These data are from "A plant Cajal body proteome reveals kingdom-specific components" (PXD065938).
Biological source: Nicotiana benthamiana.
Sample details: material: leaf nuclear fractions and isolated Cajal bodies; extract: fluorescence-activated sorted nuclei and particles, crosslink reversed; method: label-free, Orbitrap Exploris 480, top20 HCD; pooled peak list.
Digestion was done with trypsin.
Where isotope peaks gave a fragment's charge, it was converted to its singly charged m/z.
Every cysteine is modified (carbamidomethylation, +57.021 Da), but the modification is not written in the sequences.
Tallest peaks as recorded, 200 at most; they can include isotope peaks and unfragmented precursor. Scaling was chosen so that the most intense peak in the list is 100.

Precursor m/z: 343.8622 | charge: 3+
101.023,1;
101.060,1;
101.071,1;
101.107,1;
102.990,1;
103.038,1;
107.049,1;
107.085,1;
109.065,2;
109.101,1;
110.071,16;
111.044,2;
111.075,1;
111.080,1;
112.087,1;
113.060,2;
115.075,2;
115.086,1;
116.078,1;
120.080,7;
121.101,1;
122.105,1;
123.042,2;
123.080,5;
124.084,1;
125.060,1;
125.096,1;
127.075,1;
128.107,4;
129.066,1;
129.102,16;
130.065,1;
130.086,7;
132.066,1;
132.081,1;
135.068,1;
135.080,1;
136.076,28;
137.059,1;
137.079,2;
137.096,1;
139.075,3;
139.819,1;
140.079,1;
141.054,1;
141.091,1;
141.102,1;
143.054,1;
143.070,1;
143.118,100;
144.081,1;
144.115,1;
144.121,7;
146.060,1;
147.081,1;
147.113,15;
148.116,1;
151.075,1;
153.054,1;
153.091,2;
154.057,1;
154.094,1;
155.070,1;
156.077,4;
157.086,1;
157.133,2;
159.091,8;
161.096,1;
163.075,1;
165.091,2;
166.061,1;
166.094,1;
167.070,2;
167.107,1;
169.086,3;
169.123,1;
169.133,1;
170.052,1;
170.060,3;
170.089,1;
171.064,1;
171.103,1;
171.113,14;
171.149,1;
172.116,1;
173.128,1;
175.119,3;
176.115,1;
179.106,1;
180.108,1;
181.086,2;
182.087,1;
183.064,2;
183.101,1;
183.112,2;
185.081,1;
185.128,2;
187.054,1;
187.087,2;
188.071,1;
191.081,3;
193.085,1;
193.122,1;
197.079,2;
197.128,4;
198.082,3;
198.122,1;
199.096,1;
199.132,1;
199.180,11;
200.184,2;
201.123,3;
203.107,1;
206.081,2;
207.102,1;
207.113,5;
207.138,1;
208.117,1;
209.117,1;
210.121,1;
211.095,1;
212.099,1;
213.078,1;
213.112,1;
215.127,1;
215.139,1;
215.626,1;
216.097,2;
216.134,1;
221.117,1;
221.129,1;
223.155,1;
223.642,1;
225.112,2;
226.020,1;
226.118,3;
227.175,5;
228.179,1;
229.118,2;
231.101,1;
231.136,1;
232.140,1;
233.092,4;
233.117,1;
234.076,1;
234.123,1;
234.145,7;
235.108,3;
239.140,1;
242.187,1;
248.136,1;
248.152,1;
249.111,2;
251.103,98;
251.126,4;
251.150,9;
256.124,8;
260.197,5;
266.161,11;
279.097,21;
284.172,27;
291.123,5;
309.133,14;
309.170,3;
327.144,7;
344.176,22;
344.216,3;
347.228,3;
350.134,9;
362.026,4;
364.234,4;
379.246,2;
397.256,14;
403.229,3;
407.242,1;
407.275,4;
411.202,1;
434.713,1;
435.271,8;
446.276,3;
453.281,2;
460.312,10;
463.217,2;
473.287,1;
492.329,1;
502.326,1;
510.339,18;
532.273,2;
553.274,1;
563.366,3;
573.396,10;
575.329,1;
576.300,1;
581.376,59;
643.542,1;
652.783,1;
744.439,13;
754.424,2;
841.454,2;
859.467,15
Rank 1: GLDYALLHK, probability 99%
Chemical formula: C48H76N12O13
Calculated mass: 1028.5655 Da
Precursor mass error: -0.7 ppm
Matched intensity: 66%
Bond coverage: 7 of 8
Order taken from the database: G1-L2
Ion assignments: y1 (147.113), y2 (284.172), y3 (397.256), y3^2 (199.132), y4 (510.339), y5 (581.376), y6 (744.439), y7 (859.467), b2 (171.113), y1-H2O (129.102), y1-NH3 (130.086), y2-H2O (266.161), y3-H2O (379.246), y4-H2O (492.329), y7-H2O (841.454), a2 (143.118), AL-CO internal (157.133), AL internal (185.128), LL-CO internal (199.180), LD-CO internal (201.123), YA-CO internal (207.113), LH-CO internal (223.155), LL internal (227.175), LD internal (229.118), YA internal (235.108), DY-CO internal (251.103), LH internal (251.150), DY internal (279.097), DYA internal (350.134), LLH internal (364.234), ALLH internal (435.271), LDYA internal (463.217), Imm-K (101.107), Imm-H (110.071), Imm-Y (136.076), Imm-H M+1 (111.075), Imm-Y M+1 (137.079), a2 M+1 (144.121), y1 M+1 (148.116), b2 M+1 (172.116), LL-CO internal M+1 (200.184), YA-CO internal M+1 (208.117), LL internal M+1 (228.179)